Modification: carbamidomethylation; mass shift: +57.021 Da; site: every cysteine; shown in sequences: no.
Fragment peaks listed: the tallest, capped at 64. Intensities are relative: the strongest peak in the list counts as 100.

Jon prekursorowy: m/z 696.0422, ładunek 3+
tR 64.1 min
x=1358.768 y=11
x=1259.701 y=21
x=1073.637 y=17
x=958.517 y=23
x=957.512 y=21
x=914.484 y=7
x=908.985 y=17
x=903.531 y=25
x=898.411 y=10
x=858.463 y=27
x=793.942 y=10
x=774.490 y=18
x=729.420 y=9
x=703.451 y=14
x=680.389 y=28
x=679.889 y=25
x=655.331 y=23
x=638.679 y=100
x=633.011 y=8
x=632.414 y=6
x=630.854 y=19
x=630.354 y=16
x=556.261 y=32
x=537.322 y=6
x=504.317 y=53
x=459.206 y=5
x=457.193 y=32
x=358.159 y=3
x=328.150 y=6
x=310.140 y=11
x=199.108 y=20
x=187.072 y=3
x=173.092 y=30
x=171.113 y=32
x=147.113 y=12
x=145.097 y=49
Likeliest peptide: TAPTEEVVGQ[Deamidated]GLEAAKPFIK, 95%
Formula: C94H152N22O31
Calculated mass: 2085.0994 Da
Precursor error: +2.6 ppm
Share of listed intensity explained: 94%
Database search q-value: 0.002
Neutral mass: 2085.105 Da
Peak annotations:
145.097: a2
147.113: y1
171.113: int(GL)
173.092: b2
187.072: int(GQ[Deamidated])
199.108: int(PT)
310.140: int(PTE-18)
328.150: int(PTE)
358.159: int(EEV)
457.193: int(PTEE)
459.206: int(TEEV)
504.317: y4
537.322: y10(2+)
556.261: int(PTEEV)
630.354: y12(2+)
630.854: y12(2+) isotope
632.414: y5
638.679: y18(3+)
655.331: int(PTEEVV)
679.889: y13(2+)
680.389: y13(2+) isotope
703.451: y6
729.420: y14(2+)
774.490: y7
793.942: y15(2+)
858.463: y16(2+)
903.531: y8
908.985: y17(2+)
957.512: y18(2+)
1073.637: y10
1259.701: y12
1358.768: y13

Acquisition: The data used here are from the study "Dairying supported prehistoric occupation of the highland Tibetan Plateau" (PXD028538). The sample: extract: SP3 protein extraction, tryptic peptides. enzyme=trypsin. Analysis was carried out on Q Exactive.